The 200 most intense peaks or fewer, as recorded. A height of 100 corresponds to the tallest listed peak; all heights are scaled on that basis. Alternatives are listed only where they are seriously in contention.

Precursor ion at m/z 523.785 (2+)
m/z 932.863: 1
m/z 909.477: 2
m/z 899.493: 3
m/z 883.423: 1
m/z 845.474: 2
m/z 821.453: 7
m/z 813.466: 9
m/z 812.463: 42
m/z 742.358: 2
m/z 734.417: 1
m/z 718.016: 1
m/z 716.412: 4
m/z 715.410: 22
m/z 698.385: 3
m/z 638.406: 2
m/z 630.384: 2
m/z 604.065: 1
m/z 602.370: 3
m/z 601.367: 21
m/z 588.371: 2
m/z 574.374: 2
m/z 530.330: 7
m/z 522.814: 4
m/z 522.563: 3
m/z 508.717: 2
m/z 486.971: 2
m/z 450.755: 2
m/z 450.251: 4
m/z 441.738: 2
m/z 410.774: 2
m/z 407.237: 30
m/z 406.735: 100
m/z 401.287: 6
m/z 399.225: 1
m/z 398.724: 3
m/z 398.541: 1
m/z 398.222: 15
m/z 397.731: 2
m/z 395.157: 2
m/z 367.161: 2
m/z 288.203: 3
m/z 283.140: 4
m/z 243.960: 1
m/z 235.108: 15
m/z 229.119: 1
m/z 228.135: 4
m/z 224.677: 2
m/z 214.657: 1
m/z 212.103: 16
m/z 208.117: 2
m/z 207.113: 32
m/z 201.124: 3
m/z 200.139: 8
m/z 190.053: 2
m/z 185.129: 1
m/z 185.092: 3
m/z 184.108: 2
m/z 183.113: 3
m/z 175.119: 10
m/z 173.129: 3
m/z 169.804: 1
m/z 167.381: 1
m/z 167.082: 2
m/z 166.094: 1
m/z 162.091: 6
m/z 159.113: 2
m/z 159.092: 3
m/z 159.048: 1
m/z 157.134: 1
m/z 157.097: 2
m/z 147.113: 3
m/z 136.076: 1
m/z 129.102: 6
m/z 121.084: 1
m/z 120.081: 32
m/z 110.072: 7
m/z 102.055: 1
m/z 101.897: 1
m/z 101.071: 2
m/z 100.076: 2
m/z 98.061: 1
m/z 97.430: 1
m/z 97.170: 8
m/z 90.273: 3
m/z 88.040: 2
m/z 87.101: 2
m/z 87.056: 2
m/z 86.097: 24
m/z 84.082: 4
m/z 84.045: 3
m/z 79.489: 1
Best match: FSPNAELIR
Confidence: near certain
Other contenders: none close
Matched intensity: 76%; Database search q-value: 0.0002; Organism: Drosophila melanogaster; Order taken from the database: none
Peaks accounted for: 84.05 is Imm-E-H2O, 86.10 is Imm-L/I, 87.06 is Imm-N, 87.10 is Imm-L/I 13C, 102.06 is Imm-E, 120.08 is Imm-F, 121.08 is Imm-F 13C, 157.10 is int. SP-CO, 167.08 is int. SP-H2O, 175.12 is y(1), 184.11 is int. PN-CO, 185.09 is int. SP, 207.11 is a(2), 208.12 is a(2) 13C, 212.10 is int. PN, 235.11 is b(2), 283.14 is int. PNA, 288.20 is y(2), 397.73 is y(7)-H2O++, 398.22 is y(7)-NH3++, 398.72 is y(7)-NH3++ 13C, 399.23 is y(7)-NH3++ 13C2, 401.29 is y(3), 406.74 is y(7)++, 407.24 is y(7)++ 13C, 441.74 is y(8)-NH3++, 450.25 is y(8)++, 450.76 is y(8)++ 13C, 530.33 is y(4), 601.37 is y(5), 602.37 is y(5) 13C, 698.39 is y(6)-NH3, 715.41 is y(6), 716.41 is y(6) 13C, 812.46 is y(7), 813.47 is y(7) 13C, 899.49 is y(8)

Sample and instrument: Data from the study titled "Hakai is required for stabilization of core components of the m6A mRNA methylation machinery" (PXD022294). The sample is from Drosophila melanogaster. Conditions of this sample: strain: S2R+; material: cells; genotype: control knockdown (lacZ dsRNA). The proteins were cleaved with trypsin. Instrument: Q Exactive Plus; fragmentation: HCD.